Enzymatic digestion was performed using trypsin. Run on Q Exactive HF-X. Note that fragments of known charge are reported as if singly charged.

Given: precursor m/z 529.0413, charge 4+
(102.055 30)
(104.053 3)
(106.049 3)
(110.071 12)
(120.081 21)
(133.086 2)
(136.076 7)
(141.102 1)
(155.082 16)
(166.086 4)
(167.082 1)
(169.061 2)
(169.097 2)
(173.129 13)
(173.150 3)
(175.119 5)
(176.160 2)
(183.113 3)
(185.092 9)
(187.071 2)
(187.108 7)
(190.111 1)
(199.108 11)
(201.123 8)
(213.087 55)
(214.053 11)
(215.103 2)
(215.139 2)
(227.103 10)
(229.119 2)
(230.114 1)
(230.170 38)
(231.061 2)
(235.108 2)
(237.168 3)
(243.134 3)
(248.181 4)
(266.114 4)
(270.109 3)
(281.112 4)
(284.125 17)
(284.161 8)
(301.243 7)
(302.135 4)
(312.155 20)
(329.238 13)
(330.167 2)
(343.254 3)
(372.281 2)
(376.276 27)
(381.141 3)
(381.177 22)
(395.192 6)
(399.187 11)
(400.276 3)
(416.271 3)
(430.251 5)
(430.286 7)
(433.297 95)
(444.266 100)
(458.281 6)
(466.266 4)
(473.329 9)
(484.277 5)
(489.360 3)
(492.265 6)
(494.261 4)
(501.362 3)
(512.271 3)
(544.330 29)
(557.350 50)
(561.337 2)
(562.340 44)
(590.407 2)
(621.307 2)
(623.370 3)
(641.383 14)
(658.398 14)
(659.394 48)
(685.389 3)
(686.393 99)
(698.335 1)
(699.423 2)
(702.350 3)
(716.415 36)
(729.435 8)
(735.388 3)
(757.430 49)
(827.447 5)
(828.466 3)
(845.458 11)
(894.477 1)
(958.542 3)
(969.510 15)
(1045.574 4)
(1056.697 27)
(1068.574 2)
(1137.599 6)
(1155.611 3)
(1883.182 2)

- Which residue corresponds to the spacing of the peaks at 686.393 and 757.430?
  Subtraction gives 71.037, which matches the residue mass of alanine (A) (71.037).

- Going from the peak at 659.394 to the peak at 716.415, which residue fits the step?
  gap=57.021; residue=glycine (G); residue mass=57.021

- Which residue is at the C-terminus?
  Lysine [K].

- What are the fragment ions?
  376.28 is y1 | 433.30 is y2 | 562.34 is y3 | 659.39 is y4 | 716.42 is y5 | 845.46 is y6 | 958.54 is y7 | 1045.57 is y8 | 329.24 is b1 | 444.27 is b2 | 557.35 is b3 | 686.39 is b4 | 757.43 is b5 | 969.51 is b7 | 1068.57 is b8 | 1155.61 is b9 | 544.33 is y3-H2O | 641.38 is y4-H2O | 827.45 is y6-H2O | 1137.60 is b9-H2O | 301.24 is a1 | 416.27 is a2 | 658.40 is a4 | 729.44 is a5 | 141.10 is int AP-CO | 155.08 is int GP | 169.06 is int EG-H2O | 169.10 is int AP | 173.13 is int SL-CO | 183.11 is int SL-H2O | 185.09 is int PD-CO | 187.07 is int EG | 187.11 is int VS | 199.11 is int PE-CO | 201.12 is int SL | 213.09 is int PD | 215.10 is int DV | 215.14 is int IE-CO | 227.10 is int PE | 229.12 is int DI | 243.13 is int IE | 284.13 is int APD | 302.14 is int DVS | 312.16 is int PDV | 330.17 is int SLE | 399.19 is int PDVS | 512.27 is int PDVSL | 102.06 is imm(E) | 230.17 is intact tag

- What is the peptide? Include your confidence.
  [+229.1629]-VDIEAPDVSLEGPEGK[+229.1629] (99%)

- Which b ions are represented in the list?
  b1, b2, b3, b4, b5, b7, b8 and b9.

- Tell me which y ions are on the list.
  y1, y2, y3, y4, y5, y6, y7 and y8.